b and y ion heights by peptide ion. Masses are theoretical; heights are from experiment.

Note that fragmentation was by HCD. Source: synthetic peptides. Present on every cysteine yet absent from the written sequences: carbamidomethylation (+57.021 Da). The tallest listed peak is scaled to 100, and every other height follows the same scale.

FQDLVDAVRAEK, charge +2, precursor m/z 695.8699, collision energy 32
147.113 7 y1
276.134 48 b2
347.193 3 y3
391.161 79 b3
444.251 1 y8++
500.793 2 y9++
503.294 12 y4
504.245 12 b4
558.306 8 y10++
602.362 9 y5
603.314 3 b5
622.336 8 y11++
673.399 47 y6
788.426 83 y7
887.495 72 y8
1000.579 38 y9
1044.547 3 b9
1115.584 100 b10
1243.664 4 y11
1244.627 5 b11

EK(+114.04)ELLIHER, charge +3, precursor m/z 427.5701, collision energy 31
175.119 22 y1
221.114 32 y3++
277.656 11 y4++
304.162 19 y2
334.198 9 y5++
372.188 6 b2
390.740 9 y6++
441.220 100 y3
455.261 8 y7++
501.230 2 b3
554.305 53 y4
614.314 4 b4
667.389 20 y5
727.398 4 b5
780.473 8 y6
909.515 7 y7

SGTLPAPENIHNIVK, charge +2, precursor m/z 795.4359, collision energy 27
147.113 6 y1
246.108 43 b3
246.181 5 y2
359.193 11 b4
359.265 1 y3
456.245 3 b5
473.308 3 y4
527.282 6 b6
532.298 40 y9++
567.817 5 y10++
610.367 6 y5
616.343 91 y11++
672.885 15 y12++
723.451 2 y6
837.494 3 y7
966.537 2 y8
1063.589 43 y9
1117.564 1 b11
1134.627 10 y10
1231.679 100 y11
1344.691 3 b13
1443.759 2 b14